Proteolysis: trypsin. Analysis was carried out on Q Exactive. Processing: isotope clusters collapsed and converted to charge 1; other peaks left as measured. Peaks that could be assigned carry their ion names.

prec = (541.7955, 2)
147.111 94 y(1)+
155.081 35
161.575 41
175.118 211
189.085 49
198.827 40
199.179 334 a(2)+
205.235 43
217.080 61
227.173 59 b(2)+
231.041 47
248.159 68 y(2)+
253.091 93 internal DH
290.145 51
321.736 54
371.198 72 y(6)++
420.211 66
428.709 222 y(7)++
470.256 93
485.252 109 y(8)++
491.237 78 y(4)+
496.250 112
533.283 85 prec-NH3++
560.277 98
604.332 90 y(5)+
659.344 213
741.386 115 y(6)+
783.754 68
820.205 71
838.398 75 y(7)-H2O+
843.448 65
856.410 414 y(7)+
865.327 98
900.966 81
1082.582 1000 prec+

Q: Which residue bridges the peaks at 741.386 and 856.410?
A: The gap amounts to 115.024; the matching residue is aspartate (D) at residue mass 115.027.

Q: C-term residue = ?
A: K, lysine.

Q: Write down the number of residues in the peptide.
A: Length: 9 residues.

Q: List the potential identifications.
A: LIDHLENTK
Estimated confidence: secure, 99%
Close rivals: nothing close